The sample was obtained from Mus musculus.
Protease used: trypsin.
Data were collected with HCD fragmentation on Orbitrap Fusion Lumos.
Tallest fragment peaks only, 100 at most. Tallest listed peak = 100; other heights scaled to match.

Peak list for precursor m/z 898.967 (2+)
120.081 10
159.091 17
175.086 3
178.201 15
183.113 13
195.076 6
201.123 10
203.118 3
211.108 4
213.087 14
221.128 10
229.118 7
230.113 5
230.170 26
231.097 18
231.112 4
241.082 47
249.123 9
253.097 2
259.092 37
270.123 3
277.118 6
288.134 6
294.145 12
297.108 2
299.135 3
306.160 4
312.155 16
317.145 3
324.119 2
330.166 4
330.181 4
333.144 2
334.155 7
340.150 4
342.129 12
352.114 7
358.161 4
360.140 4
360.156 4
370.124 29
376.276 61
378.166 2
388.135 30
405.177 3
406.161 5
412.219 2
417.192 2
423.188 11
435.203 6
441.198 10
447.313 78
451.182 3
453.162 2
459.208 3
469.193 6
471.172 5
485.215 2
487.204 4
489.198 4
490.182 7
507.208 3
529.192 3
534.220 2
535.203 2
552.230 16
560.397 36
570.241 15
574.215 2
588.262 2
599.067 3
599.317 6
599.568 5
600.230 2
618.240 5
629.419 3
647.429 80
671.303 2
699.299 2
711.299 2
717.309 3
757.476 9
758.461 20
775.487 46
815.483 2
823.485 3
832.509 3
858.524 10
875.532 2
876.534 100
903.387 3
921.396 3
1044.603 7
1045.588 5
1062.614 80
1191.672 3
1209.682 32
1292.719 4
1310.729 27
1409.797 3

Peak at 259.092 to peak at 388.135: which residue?
The residue mass of glutamate (E) is 129.043, which matches the gap of 129.043.

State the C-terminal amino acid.
K, that is, lysine.

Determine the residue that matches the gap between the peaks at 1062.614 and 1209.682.
It works out to 147.068, which fits phenylalanine (F) (residue mass 147.068).

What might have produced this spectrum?
  EEEVTFWTQSLAK(tmt) (99%)

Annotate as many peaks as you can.
| m/z | ion |
|---|---|
| 120.081 | imm(F) |
| 159.091 | imm(W) |
| 183.113 | int. VT-H2O |
| 201.123 | int. VT |
| 211.108 | int. EV-H2O |
| 221.128 | int. TF-CO |
| 229.118 | int. EV |
| 230.113 | int. TQ |
| 230.170 | whole tag |
| 231.097 | a2 |
| 231.112 | int. TF-H2O |
| 241.082 | b2-H2O |
| 249.123 | int. TF |
| 259.092 | b2 |
| 270.123 | int. WT-H2O |
| 288.134 | int. WT |
| 299.135 | int. TQS-H2O |
| 306.160 | int. FW-CO |
| 312.155 | int. EVT-H2O |
| 317.145 | int. TQS |
| 330.166 | int. EVT |
| 334.155 | int. FW |
| 340.150 | int. EEV-H2O |
| 358.161 | int. EEV |
| 360.140 | a3 |
| 370.124 | b3-H2O |
| 376.276 | y1 |
| 388.135 | b3 |
| 417.192 | int. TFW-H2O |
| 435.203 | int. TFW |
| 447.313 | y2 |
| 459.208 | a4 |
| 469.193 | b4-H2O |
| 487.204 | b4 |
| 560.397 | y3 |
| 570.241 | b5-H2O |
| 629.419 | y4-H2O |
| 647.429 | y4 |
| 717.309 | b6-H2O |
| 757.476 | y5-H2O |
| 758.461 | y5-NH3 |
| 775.487 | y5 |
| 858.524 | y6-H2O |
| 876.534 | y6 |
| 903.387 | b7-H2O |
| 921.396 | b7 |
| 1044.603 | y7-H2O |
| 1045.588 | y7-NH3 |
| 1062.614 | y7 |
| 1191.672 | y8-H2O |
| 1209.682 | y8 |
| 1292.719 | y9-H2O |
| 1310.729 | y9 |
| 1409.797 | y10 |

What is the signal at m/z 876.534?
At m/z 876.534 the ion is y6, which denotes the last 6 residues (TQSLAK), charge 1+.